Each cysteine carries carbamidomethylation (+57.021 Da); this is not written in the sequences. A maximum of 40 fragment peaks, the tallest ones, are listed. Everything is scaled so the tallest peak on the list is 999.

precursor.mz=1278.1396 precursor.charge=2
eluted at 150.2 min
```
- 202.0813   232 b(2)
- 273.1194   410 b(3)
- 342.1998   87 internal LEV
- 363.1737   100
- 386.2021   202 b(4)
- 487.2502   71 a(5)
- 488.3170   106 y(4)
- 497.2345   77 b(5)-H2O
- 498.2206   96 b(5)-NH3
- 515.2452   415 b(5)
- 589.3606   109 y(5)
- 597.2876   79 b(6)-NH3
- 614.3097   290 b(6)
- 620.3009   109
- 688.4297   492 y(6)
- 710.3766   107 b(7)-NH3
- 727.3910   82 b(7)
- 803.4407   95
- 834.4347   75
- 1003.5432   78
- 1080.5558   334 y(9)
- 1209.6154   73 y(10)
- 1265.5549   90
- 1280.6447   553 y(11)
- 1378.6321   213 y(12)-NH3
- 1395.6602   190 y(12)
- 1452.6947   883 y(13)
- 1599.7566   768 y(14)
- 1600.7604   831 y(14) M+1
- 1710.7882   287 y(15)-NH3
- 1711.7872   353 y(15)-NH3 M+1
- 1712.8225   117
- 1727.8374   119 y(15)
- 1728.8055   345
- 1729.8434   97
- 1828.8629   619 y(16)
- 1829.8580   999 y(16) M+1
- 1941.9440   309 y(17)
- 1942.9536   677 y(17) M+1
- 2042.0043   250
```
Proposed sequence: NSALEVLTQFGDAENYDVTSLLR
How sure: 99%
Monoisotopic mass: 2554.2551 Da | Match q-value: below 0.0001 | Organism: Mytilus edulis | Order not shown by the fragments: N1-S2, N15-D17, S20-R23

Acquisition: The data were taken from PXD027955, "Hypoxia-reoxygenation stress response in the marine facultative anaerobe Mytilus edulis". Organism: Mytilus edulis. Experimental condition: material: digestive gland mitochondria; extract: phosphoprotein enrichment; treatment: normoxic control. Digestion was done with trypsin. Which instrument? Q Exactive.